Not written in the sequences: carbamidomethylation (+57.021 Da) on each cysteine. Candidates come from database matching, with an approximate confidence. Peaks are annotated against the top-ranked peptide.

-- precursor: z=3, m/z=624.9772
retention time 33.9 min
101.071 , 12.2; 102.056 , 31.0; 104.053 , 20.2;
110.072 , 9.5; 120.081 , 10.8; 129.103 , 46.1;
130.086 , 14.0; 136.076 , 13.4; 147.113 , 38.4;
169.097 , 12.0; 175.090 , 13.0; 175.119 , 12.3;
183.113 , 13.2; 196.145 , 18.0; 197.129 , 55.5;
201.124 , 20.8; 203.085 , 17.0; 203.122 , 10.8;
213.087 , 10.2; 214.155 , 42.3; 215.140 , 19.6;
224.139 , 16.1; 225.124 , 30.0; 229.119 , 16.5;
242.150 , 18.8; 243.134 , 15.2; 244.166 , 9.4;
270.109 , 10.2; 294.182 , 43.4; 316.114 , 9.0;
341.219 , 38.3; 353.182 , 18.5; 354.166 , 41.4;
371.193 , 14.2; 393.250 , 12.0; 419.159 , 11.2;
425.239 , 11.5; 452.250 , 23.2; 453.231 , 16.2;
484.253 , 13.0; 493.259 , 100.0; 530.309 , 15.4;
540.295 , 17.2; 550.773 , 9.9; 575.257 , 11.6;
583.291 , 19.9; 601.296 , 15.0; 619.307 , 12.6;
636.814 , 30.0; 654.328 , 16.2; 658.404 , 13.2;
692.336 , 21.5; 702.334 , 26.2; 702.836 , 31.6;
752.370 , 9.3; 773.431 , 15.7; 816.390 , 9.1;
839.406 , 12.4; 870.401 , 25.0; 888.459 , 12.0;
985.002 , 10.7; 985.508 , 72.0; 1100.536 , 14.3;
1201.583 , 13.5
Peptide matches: unidentified

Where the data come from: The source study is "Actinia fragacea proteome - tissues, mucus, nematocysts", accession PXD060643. The sample material stems from Actinia fragacea. The protein sample was treated with trypsin for digestion. Fragmentation by HCD; spectra measured on Q Exactive HF.